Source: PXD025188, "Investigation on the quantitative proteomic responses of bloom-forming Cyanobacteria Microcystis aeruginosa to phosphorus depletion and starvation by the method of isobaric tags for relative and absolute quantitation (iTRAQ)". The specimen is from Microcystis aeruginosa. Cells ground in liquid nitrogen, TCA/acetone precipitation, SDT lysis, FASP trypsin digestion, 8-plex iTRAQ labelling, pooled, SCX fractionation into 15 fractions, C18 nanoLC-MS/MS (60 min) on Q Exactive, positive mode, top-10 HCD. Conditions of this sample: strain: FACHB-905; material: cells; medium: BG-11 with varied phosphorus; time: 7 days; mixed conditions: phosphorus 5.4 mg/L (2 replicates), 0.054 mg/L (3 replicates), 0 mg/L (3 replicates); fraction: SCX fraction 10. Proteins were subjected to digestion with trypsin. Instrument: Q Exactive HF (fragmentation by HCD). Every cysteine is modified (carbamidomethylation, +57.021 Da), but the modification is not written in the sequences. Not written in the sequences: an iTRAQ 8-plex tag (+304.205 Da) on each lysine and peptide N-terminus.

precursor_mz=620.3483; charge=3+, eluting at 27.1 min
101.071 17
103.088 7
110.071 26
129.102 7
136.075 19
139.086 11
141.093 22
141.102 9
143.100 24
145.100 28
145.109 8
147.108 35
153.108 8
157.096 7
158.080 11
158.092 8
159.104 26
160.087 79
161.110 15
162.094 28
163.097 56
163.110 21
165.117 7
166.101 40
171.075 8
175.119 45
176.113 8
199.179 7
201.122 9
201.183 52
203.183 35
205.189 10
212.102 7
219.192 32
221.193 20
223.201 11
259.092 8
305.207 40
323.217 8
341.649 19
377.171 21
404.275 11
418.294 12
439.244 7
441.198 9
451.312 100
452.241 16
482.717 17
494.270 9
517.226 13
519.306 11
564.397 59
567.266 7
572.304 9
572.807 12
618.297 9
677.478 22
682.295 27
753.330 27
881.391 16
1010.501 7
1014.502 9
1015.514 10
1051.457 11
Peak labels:
ion	m/z
y1	451.31
y2	564.40
y3	677.48
b1	452.24
b2	567.27
b3	682.30
b4	753.33
b5	881.39
b3-CH4SO	618.30
b7-H2O	1051.46
immonium Q	101.07
tag ion	305.21
Best hit: M(ox)DDAQTSLLLK
How sure: 0.99
Other possibilities: none
Modifications: oxidation on M1
Chemical formula: C66[13C]14H139N19[15N]2O26S
Explained intensity: 27%
Bonds covered: 8 of 10
Organism: Microcystis aeruginosa
Residues the ladder does not order: T6-L8